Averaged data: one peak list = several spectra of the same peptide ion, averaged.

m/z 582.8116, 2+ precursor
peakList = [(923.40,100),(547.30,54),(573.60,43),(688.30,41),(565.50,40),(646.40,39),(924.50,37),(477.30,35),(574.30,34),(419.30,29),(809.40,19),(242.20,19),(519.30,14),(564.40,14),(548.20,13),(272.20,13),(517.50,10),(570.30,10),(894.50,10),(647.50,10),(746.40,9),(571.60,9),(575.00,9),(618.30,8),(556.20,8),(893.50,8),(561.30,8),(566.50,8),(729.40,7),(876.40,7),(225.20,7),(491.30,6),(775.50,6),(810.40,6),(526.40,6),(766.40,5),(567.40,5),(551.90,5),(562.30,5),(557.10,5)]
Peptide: LQNYVQFPR (very strong)
Modifications: none
Elemental formula: C54H81N15O14
From protein: Secretory component protein psh3 (psh3, Q9Y876)
Residues: 128-136
Peak assignments:
y_7 923.40
y_4 547.30
precursor-H2O^2+ 573.60
y_5 646.40
y_7 M+1 924.50
y_3 419.30
y_6 809.40
b_2 242.20
b_4 519.30
y_4 M+1 548.20
y_2 272.20
y_5 M+1 647.50
b_6 746.40
b_5 618.30
b_7 893.50
b_6-NH3 729.40
b_7-NH3 876.40
b_2-NH3 225.20
a_4 491.30
y_6 M+1 810.40
y_8^2+ 526.40

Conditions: The biological source of the sample is Schizosaccharomyces pombe. Fragmentation: CID. Low-resolution MS/MS; allow 0.5 m/z on fragment masses.